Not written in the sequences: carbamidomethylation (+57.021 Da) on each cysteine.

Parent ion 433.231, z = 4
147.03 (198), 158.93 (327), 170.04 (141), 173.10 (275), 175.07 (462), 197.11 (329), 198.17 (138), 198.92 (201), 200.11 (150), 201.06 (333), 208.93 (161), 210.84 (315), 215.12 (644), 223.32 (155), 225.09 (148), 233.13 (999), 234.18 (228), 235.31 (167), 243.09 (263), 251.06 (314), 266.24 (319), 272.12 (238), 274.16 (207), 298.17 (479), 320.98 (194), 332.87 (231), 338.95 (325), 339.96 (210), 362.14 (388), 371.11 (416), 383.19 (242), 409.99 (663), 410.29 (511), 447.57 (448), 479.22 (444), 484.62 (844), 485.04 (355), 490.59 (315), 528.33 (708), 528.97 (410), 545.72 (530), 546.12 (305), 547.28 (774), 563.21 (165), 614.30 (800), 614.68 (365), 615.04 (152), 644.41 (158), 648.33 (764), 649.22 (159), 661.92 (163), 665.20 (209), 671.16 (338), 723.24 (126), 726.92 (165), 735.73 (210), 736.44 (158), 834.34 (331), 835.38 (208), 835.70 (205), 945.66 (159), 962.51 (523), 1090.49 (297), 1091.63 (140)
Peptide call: FLELHKQWTDKER
Confidence in the match: 0.99
Next best: nothing close
Formula: C79H120N22O22
Monoisotopic mass: 1728.8948 Da
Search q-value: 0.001
Peak assignments:
imm W 158.93
y1 175.07
a2 233.13
y4²⁺ 274.16
a3 362.14
y9³⁺ 409.99
y10³⁺ 447.57
y11³⁺ 490.59
y12³⁺ 528.33
y8²⁺ 545.72
y4 547.28
y9²⁺ 614.30
y5 648.33
y5 iso1 649.22
y10-H2O²⁺ 661.92
y10²⁺ 671.16
y11²⁺ 735.73
y6 834.34
y6 iso1 835.38
y7 962.51
y8 1090.49
y8 iso1 1091.63

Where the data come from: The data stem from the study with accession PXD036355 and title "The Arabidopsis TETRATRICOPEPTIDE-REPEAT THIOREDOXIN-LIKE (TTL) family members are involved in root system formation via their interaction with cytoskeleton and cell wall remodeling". The biological source of the sample is Arabidopsis thaliana. Protein cleavage by trypsin. Which instrument? Orbitrap Fusion. Fragment m/z values are accurate only to about 0.5.